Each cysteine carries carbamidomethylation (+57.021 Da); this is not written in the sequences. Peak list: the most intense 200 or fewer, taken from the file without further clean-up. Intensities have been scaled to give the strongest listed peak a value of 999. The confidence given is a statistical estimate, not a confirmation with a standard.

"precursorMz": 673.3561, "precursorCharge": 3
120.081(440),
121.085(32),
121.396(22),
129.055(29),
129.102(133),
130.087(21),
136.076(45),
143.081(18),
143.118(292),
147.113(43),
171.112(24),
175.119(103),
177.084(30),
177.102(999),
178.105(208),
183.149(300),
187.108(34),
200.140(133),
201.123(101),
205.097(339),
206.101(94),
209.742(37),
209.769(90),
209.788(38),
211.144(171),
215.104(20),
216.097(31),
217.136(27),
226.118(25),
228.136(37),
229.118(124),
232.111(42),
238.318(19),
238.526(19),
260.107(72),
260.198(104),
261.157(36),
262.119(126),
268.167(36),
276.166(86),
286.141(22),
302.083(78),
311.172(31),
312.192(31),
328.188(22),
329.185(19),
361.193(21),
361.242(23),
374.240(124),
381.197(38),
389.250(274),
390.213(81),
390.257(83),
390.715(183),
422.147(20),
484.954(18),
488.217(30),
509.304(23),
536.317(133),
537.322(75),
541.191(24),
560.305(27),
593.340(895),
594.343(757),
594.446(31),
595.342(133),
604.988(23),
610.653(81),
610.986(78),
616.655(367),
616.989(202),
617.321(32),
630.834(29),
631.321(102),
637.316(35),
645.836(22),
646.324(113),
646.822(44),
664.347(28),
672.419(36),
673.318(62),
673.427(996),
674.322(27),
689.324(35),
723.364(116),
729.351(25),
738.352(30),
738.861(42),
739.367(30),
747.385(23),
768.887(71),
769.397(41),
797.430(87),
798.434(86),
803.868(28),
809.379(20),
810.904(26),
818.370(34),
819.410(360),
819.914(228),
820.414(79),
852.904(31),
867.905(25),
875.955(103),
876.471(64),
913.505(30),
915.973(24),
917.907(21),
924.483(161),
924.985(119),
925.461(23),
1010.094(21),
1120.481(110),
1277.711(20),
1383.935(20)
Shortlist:
* GLPLTSQELNNKYADLNK (confident, 99%)
PTMs: none
Formula: C88H144N24O30
Calculated mass: 2017.0480 Da
Mass error: -0.8 ppm
Explained intensity: 22%
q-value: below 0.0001
Source protein: Oligopeptidase F (BSQ49_03275, A0A3Q8C8Z4)
Neutral mass: 2017.046 Da
Residues whose order the peaks leave open: G1-L2, S6-K12, A14-D15
Fragment annotation: 129.102 [y(1)-H2O+], 130.087 [y(1)-NH3+], 136.076 [imm Y], 143.118 [a(2)+], 147.113 [y(1)+], 171.112 [b(2)+], 261.157 [y(2)+], 268.167 [b(3)+], 374.240 [y(3)+], 560.305 [y(5)+], 616.655 [y(16)+++], 616.989 [y(16)+++ 13C], 617.321 [y(16)+++ 13C2], 723.364 [y(6)+], 768.887 [y(13)++], 810.904 [y(14)-NH3++], 819.410 [y(14)++], 819.914 [y(14)++ 13C], 820.414 [y(14)++ 13C2], 875.955 [y(15)++], 915.973 [y(16)-NH3++], 924.483 [y(16)++], 924.985 [y(16)++ 13C]

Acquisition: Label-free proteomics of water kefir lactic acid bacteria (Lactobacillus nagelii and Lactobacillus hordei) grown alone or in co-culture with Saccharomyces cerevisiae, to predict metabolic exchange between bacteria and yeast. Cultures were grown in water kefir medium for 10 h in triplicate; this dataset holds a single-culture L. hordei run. Sample details: organism: Liquorilactobacillus hordei; strain: TMW 1.1822; material: whole culture cells; treatment: none (single culture); time: 10 hour; medium: water kefir medium. Enzymatic digestion was performed using trypsin. The measurements used Q Exactive HF as the mass spectrometer and HCD for fragmentation.